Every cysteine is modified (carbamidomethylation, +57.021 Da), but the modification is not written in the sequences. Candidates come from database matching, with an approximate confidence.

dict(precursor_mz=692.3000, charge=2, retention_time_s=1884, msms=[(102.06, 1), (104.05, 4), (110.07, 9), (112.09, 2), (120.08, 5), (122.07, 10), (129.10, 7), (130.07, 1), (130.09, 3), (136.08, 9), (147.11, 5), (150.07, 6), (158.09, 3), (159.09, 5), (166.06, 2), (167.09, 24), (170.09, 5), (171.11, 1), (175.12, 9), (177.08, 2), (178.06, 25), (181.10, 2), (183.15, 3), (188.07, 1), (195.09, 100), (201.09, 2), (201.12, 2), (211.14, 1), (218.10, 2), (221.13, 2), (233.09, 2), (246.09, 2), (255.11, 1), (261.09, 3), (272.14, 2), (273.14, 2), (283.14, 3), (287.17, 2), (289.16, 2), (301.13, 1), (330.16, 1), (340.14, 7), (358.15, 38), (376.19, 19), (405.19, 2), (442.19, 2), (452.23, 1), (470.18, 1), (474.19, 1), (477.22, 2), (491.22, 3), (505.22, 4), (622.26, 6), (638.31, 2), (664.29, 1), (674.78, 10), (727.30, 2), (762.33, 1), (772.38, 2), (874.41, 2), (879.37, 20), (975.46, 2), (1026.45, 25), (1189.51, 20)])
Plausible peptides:
1. GHYFWAMDSNR (confident, 99%)
PTMs: none | Molecular formula: C62H82N18O17S | Calculated monoisotopic mass: 1382.5826 Da | Precursor error: +2.1 ppm | Intensity explained: 73% | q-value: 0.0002 | Source protein: Proteoglycan 4 isoform X1 (LOC106584136, A0A1S3PA95) | Position in protein: 535-545 | Protein's organism: Salmo salar | Stretches of unproven order: G1-H2, W5-A6
Interpreted peaks:
mz,ion
104.05,immonium M
110.07,immonium H
112.09,immonium R-NH3
120.08,immonium F
136.08,immonium Y
158.09,y(1)-NH3
159.09,immonium W
167.09,a(2)
175.12,y(1)
177.08,b(2)-H2O
195.09,b(2)
272.14,y(2)-NH3
273.14,internal HY-CO
289.16,y(2)
301.13,internal HY
330.16,a(3)
340.14,b(3)-H2O
358.15,b(3)
376.19,y(3)
405.19,internal FWA
474.19,y(4)-NH3
477.22,a(4)
491.22,y(4)
505.22,b(4)
622.26,y(5)
762.33,b(6)
879.37,y(7)
1026.45,y(8)
1189.51,y(9)

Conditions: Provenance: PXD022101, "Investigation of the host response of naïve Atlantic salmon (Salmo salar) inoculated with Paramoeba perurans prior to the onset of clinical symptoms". Organism: Salmo salar. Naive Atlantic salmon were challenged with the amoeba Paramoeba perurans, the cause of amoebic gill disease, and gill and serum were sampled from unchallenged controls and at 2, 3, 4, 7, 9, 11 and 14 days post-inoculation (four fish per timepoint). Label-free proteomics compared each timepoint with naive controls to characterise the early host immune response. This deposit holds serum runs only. Conditions of this sample: material: blood serum. Proteins were proteolysed with trypsin. Which instrument and fragmentation? Q Exactive and HCD.